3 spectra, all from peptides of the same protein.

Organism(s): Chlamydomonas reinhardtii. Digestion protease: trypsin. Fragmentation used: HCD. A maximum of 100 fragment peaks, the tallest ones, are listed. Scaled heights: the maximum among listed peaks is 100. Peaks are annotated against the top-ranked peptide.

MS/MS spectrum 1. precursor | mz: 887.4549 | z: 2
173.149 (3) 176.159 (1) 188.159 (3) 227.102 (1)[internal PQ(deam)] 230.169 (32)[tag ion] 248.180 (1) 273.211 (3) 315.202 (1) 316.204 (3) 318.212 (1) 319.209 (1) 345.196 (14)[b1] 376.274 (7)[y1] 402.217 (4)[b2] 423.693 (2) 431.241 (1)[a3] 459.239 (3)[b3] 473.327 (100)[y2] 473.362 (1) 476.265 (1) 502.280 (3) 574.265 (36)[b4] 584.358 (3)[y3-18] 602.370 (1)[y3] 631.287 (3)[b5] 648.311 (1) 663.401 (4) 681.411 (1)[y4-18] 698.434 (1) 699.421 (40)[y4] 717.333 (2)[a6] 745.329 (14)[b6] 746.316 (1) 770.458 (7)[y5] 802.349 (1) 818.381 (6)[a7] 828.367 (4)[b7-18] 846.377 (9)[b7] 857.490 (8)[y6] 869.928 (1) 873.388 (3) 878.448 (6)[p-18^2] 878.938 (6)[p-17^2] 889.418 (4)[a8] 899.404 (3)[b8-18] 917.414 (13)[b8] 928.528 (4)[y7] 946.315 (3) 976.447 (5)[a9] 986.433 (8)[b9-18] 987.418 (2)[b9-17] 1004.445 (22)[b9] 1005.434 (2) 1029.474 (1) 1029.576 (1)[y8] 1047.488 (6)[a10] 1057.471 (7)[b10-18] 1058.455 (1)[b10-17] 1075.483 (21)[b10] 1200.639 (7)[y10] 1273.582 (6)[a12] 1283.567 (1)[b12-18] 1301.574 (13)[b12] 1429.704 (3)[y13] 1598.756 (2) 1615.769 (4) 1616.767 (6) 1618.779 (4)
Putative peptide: (tmt)-DGGDGNTASAPQ(deam)PK(tmt)
ID confidence: almost certain, 99%

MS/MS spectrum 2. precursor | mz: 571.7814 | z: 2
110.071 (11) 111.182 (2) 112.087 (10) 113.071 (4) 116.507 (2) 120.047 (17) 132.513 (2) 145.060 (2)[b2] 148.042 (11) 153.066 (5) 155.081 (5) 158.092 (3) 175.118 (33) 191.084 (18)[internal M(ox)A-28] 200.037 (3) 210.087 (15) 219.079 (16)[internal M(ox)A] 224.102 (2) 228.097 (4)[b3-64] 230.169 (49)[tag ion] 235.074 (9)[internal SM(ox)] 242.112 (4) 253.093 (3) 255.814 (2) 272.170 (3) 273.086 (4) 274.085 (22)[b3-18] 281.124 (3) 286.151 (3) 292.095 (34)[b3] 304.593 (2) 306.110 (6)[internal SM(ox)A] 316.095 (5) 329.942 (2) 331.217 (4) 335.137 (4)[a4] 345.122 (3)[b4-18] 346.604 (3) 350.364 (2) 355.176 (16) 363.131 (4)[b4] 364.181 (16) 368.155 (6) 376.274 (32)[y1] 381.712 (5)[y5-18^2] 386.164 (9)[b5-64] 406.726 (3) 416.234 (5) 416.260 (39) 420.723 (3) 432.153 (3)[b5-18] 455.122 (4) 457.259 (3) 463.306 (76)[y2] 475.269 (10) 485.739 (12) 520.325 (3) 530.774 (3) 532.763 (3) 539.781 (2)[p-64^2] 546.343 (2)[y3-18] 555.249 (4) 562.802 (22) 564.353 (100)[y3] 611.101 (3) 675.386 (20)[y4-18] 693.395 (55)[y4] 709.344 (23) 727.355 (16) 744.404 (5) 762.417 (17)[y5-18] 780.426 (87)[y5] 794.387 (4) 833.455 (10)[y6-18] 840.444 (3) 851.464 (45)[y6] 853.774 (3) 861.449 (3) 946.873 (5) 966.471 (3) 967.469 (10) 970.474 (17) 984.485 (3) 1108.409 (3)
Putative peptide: GSM(ox)ASETSK(tmt)
ID confidence: almost certain, 99%

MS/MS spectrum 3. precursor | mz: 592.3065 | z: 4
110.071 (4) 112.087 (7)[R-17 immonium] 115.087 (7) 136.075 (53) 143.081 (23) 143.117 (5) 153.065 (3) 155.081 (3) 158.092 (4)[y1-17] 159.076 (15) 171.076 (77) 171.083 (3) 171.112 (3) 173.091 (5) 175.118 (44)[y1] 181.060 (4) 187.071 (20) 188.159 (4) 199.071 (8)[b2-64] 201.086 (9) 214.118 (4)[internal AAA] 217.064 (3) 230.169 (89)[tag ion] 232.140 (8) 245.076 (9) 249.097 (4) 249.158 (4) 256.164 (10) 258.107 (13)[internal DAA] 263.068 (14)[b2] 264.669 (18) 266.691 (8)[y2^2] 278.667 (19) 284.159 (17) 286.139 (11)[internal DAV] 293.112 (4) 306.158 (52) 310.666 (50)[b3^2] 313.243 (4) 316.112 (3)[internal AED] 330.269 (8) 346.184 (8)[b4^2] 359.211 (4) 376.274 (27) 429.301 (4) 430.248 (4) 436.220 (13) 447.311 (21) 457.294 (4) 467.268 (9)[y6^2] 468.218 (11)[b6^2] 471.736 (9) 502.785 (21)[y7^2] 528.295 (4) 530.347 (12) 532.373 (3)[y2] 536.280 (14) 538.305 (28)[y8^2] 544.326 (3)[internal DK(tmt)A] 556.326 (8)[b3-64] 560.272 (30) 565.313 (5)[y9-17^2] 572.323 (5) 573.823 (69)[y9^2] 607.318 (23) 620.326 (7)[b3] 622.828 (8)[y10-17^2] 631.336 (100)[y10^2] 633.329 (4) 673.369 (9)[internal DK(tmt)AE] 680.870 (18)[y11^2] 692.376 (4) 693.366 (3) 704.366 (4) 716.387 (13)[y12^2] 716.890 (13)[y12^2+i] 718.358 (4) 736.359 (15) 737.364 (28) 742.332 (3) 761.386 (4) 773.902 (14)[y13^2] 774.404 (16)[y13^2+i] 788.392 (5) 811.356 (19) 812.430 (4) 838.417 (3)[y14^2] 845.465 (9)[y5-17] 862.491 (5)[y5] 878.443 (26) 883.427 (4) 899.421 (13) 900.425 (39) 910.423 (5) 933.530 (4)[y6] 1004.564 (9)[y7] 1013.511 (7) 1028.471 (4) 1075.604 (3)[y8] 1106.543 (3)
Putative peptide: M(ox)DK(tmt)AEDAVDAAAASNEK(tmt)R
ID confidence: almost certain, 99%

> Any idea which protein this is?
Fungal lipase-type domain-containing protein (CHLRE_09g390615v5, A0A2K3DE56).

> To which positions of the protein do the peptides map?
DGGDGNTASAPQPK (11-24), MDKAEDAVDAAAASNEKR (402-419), GSMASETSK (444-452).

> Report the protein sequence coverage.
41 of 483 residues; coverage 8%.